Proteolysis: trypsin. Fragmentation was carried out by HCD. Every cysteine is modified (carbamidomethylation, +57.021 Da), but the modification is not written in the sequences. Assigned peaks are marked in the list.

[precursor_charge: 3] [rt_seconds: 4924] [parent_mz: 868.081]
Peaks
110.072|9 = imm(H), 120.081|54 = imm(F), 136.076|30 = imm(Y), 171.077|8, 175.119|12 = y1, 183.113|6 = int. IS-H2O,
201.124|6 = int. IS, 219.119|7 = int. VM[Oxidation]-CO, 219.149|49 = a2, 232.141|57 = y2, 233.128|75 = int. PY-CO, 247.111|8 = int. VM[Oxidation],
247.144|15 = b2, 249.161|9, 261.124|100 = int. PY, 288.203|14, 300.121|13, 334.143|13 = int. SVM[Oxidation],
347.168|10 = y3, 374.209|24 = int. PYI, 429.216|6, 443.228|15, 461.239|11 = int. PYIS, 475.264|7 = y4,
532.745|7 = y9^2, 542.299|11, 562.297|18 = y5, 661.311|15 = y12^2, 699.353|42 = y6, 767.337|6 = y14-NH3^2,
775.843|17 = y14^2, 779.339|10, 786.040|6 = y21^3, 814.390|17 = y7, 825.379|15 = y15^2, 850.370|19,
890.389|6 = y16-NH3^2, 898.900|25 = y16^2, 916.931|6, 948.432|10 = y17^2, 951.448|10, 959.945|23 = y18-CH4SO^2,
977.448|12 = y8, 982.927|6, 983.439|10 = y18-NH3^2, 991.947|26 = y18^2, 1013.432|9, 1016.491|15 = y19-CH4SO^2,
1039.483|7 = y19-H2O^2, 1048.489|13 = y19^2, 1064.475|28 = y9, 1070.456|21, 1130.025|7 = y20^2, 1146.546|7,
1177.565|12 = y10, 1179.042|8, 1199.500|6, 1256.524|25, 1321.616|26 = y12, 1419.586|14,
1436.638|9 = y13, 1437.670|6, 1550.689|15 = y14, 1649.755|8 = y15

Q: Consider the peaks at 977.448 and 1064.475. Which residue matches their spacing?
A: The peaks are 87.027 apart, matching serine (S) with residue mass 87.032.

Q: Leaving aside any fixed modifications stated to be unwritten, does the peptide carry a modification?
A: Yes, it bears oxidation on M8 and deamidation on N11.

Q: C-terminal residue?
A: Arginine, i.e. R.

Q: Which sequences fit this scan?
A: VFPYISVM[Oxidation]VNN[Deamidated]GSLSYDHSKDGR
Confidence: 98%
Lower-ranked matches: none